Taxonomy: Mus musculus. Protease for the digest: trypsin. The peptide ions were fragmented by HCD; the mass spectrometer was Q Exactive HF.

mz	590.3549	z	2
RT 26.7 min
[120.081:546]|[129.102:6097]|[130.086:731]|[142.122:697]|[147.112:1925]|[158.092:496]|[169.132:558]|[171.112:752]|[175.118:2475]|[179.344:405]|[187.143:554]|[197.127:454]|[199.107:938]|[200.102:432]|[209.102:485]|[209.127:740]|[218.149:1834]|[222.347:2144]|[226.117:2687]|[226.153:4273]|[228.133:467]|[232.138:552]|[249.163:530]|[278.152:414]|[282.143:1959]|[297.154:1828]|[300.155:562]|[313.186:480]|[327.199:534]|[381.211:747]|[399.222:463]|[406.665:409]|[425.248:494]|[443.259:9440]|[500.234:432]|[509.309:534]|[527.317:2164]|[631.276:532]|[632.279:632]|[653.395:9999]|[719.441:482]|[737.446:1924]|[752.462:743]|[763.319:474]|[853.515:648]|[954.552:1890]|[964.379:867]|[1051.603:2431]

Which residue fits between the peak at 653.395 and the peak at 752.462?
They sit 99.067 apart, and that matches valine (V) (residue mass 99.068).

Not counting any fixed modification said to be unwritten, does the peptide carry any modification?
Nope.

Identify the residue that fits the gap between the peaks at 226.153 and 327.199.
The separation is 101.046, consistent with threonine (T) at residue mass 101.048.

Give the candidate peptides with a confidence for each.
{"KPTTVPLPQAK": 0.99}

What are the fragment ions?
| m/z | ion |
|---|---|
| 129.10 | y1-H2O |
| 130.09 | y1-NH3 |
| 147.11 | y1 |
| 169.13 | int. VP-CO |
| 171.11 | int. PT-CO |
| 197.13 | int. VP |
| 199.11 | int. PT |
| 200.10 | int. QA |
| 209.13 | b2-NH3 |
| 218.15 | y2 |
| 226.12 | int. PQ |
| 226.15 | b2 |
| 282.14 | int. PTT-H2O |
| 297.15 | int. PQA |
| 300.16 | int. PTT |
| 327.20 | b3 |
| 399.22 | int. PTTV |
| 425.25 | y4-H2O |
| 443.26 | y4 |
| 509.31 | b5-H2O |
| 527.32 | b5 |
| 653.40 | y6 |
| 719.44 | b7-H2O |
| 737.45 | b7 |
| 752.46 | y7 |
| 853.52 | y8 |
| 954.55 | y9 |
| 1051.60 | y10 |

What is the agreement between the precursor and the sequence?
That is an error of -6.0 ppm, since the calculated m/z is 590.3584.

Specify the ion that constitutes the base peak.
m/z 653.395 = y6; the last 6 residues (PLPQAK), charge 1+.

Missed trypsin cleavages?
No missed sites.

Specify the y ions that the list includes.
y1, y2, y4, y6, y7, y8, y9 and y10.